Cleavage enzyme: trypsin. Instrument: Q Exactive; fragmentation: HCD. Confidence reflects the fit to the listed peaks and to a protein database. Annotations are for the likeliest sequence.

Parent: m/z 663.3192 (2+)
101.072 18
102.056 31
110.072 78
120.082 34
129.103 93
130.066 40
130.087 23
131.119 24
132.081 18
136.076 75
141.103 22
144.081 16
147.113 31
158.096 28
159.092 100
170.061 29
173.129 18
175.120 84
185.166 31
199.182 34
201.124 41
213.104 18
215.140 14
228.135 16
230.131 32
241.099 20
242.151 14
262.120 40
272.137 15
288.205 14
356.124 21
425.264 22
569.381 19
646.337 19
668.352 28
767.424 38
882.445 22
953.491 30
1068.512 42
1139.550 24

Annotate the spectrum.
175.120 y1 +R; 288.205 y2 +L; 425.264 y3 +H; 668.352 y5 +NE; 767.424 y6 +V; 882.445 y7 +D; 953.491 y8 +A; 1068.512 y9 +D; 1139.550 y10 +A; 230.131 a2; 102.056 Imm-E; 110.072 Imm-H; 159.092 Imm-W

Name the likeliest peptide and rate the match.
WADADVNEHLR 0.99